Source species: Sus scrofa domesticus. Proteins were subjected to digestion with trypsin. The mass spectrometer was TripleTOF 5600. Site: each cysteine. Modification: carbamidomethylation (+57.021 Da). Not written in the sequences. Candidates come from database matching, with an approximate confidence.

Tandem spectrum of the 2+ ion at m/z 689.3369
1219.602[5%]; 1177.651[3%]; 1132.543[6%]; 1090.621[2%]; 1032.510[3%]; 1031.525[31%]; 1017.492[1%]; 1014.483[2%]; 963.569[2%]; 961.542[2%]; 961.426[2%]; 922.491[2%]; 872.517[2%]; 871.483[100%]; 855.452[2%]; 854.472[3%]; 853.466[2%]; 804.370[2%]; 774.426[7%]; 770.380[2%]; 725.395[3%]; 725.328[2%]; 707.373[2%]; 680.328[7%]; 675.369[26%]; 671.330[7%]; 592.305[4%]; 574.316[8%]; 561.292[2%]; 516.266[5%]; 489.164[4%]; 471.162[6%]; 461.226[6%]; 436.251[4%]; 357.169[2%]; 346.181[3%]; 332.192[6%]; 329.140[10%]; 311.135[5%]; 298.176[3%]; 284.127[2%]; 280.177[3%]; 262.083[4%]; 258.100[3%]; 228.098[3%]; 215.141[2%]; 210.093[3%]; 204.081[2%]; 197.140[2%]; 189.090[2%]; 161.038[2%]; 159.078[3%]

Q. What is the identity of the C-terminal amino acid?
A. K (lysine).

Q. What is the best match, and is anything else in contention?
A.
* ASSTCPVTLENAK [almost certain, 99%]

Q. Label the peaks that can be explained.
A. 871.483 is y8, 1031.525 is y9, 675.369 is y6, 329.140 is b4-H2O, 574.316 is y5, 774.426 is y7, 680.328 is precursor-H2O++, 461.226 is y4, 332.192 is y3, 1219.602 is y11, 516.266 is y9++, 436.251 is y8++, 854.472 is y8-NH3, 159.078 is b2, 228.098 is b3-H2O, 298.176 is PVT internal, 215.141 is TL internal, 804.370 is b8, 853.466 is y8-H2O, 1014.483 is y9-NH3